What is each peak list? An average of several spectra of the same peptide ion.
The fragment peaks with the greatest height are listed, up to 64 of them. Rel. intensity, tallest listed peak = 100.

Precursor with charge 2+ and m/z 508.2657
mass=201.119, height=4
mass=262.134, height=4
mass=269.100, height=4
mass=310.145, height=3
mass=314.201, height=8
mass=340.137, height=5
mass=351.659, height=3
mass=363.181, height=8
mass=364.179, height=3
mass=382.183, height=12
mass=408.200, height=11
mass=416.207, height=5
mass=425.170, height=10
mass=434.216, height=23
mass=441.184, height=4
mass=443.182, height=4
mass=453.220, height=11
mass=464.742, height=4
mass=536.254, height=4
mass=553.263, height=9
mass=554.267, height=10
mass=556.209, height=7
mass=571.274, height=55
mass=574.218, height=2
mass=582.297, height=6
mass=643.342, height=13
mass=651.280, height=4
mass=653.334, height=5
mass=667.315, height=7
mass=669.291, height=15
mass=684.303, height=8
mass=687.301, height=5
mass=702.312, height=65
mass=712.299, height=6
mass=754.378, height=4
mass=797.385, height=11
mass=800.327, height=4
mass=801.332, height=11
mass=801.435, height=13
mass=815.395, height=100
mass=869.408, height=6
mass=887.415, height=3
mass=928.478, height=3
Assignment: SILMHATDK
Estimated confidence: 99%
Runners-up: none
PTMs: none | Chemical formula: C43H74N12O14S | Calculated monoisotopic mass: 1014.5168 Da | Matched intensity: 79% | Bonds covered: 8 of 8 | Residues whose order the peaks leave open: none
Ion assignments: [(201.119, "b2"), (262.134, "y2"), (269.100, "int(MH)"), (310.145, "int(HAT)"), (314.201, "b3"), (340.137, "int(MHA)"), (351.659, "y6++"), (363.181, "y3"), (364.179, "y3 isotope"), (382.183, "int(LMH)"), (408.200, "y7++"), (416.207, "y4-H2O"), (425.170, "int(HATD)"), (434.216, "y4"), (441.184, "int(MHAT)"), (453.220, "int(LMHA)"), (464.742, "y8++"), (553.263, "y5-H2O"), (571.274, "y5"), (582.297, "b5"), (653.334, "b6"), (684.303, "y6-H2O"), (702.312, "y6"), (754.378, "b7"), (797.385, "y7-H2O"), (815.395, "y7"), (869.408, "b8"), (928.478, "y8")]

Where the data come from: This sample is of Zea mays origin. Ions fragmented via CID.